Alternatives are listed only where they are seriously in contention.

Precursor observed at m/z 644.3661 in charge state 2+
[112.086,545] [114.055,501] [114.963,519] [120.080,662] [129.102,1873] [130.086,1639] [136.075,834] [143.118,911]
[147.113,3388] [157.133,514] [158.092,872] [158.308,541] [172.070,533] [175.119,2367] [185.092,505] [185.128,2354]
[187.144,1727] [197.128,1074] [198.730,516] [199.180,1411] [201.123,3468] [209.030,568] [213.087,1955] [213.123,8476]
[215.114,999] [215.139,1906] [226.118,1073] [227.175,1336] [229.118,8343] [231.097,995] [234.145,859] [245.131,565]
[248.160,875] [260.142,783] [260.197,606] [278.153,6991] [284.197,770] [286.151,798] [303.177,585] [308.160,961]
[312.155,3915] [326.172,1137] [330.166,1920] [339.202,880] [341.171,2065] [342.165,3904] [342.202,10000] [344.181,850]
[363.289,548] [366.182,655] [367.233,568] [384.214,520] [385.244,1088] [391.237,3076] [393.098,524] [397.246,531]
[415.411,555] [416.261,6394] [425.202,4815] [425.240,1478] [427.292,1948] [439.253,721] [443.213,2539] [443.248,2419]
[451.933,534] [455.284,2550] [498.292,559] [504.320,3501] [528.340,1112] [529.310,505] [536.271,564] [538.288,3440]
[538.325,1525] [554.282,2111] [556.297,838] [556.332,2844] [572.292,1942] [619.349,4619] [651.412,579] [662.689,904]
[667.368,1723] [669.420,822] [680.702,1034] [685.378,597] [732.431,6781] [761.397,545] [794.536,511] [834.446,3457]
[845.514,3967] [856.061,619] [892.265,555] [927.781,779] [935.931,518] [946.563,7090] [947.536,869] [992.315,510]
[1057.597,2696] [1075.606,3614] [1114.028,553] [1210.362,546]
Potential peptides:
  [+42.0106]-AVETLLDLIMK [0.99]
Chemical formula: C58H102N12O18S | Monoisotopic mass: 1286.7156 Da | Mass error: +1.6 ppm | Source protein: Ras-related protein Rab-27B (RAB27B, O00194) | Order not shown by the fragments: none
Explained peaks: 147.113 is y1, 278.153 is y2, 391.237 is y3, 504.320 is y4, 619.349 is y5, 732.431 is y6, 845.514 is y7, 946.563 is y8, 1075.606 is y9, 114.055 is b1, 213.123 is b2, 342.165 is b3, 443.213 is b4, 556.297 is b5, 129.102 is y1-H2O, 130.086 is y1-NH3, 260.142 is y2-H2O, 1057.597 is y9-H2O, 425.202 is b4-H2O, 538.288 is b5-H2O, 185.128 is a2, 187.144 is TL-CO internal, 197.128 is TL-H2O internal, 199.180 is LL-CO internal, 201.123 is VE-CO internal, 213.087 is ET-H2O internal, 215.139 is TL internal, 227.175 is LL internal, 229.118 is VE internal, 231.097 is ET internal, 245.131 is IM internal, 312.155 is VET-H2O internal, 326.172 is ETL-H2O internal, 330.166 is VET internal, 342.202 is LLD internal, 344.181 is ETL internal, 443.248 is VETL internal, 455.284 is LLDL internal

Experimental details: Biological source: Homo sapiens. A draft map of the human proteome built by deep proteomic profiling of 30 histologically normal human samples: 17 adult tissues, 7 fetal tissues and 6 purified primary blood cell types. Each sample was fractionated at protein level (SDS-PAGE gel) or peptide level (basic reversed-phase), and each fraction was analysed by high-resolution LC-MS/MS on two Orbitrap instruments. The digesting enzyme was trypsin. Peptide fragmentation: HCD.